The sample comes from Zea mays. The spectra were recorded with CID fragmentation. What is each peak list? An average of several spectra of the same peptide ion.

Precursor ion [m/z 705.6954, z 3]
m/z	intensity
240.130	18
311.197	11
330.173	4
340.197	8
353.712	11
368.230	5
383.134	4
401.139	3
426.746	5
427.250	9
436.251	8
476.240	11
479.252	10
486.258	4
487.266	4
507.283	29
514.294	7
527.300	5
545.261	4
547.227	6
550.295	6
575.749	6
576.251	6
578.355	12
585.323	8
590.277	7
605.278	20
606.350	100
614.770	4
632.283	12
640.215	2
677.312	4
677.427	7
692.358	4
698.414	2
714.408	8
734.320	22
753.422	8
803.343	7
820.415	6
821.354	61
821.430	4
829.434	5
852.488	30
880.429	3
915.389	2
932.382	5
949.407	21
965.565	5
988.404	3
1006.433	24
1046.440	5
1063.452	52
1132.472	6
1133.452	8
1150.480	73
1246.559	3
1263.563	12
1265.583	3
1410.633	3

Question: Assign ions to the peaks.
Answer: y4 476.240, y5 +E 605.278, y6 +E 734.320, y7 +S 821.354, y8 +Q 949.407, y9 +G 1006.433, y10 +G 1063.452, y11 +S 1150.480, y11²⁺ 575.749, y12 +L 1263.563, y12²⁺ 632.283, y13 +F 1410.633, b3 +PAA 240.130, b5 +VP 436.251, b6 +A 507.283, b7 +V 606.350, b9 +VF 852.488, b10 +L 965.565, y3-NH3 330.173, y7-H2O 803.343, y8-NH3 932.382, y9-H2O 988.404, y10-NH3 1046.440, y11-H2O 1132.472, y11-NH3 1133.452, y12-NH3 1246.559, y17-NH3²⁺ 880.429, a7 578.355, internal PAVVF 514.294, y11²⁺ isotope 576.251

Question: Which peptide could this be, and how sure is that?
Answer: PAAVPAVVFLSGGQSEEEATR, 99%